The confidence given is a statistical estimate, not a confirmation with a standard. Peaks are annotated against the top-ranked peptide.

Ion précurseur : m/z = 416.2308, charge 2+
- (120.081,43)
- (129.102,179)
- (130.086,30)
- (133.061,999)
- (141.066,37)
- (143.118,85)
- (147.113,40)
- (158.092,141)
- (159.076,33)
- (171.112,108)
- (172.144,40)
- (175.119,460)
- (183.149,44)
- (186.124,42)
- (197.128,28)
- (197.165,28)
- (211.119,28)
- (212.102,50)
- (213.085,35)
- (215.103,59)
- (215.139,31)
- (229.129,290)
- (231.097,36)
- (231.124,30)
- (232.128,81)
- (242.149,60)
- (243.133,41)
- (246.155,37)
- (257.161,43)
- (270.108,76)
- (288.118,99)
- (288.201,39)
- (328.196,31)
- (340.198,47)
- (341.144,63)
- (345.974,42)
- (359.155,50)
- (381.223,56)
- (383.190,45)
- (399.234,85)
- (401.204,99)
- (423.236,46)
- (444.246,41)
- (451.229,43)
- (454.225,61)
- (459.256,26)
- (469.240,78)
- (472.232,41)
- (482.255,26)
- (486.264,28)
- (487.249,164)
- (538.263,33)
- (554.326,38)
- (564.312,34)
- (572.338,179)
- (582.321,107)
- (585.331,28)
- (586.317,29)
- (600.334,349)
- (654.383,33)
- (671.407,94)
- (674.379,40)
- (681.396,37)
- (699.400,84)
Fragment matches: [(133.061, "y1"), (232.128, "y2"), (257.161, "b3"), (487.249, "b5"), (600.334, "b6"), (699.400, "b7"), (215.103, "y2-NH3"), (340.198, "b4-H2O"), (469.240, "b5-H2O"), (582.321, "b6-H2O"), (681.396, "b7-H2O"), (172.144, "a2"), (459.256, "a5"), (572.338, "a6"), (671.407, "a7"), (270.108, "int(GTE-H2O)"), (288.118, "int(GTE)"), (359.155, "int(AGTE)"), (401.204, "int(GTEL)")]
Putative IDs:
* KAGTELVN | 95%
Modified residues: none
Chemical formula: C35H62N10O13
Mass error: -3.3 ppm
Matched intensity: 49%
Cleavages seen: 4 of 7
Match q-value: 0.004
Species: Homo sapiens
Measured neutral mass: 830.447 Da
Cleavage: one end was not made by the enzyme

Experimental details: Taxon: Homo sapiens. Conditions of this sample: material: serum; clinical group: HLA-conferred type 1 diabetes risk. The digestion used trypsin. Instrument = Q Exactive HF; fragmentation = HCD.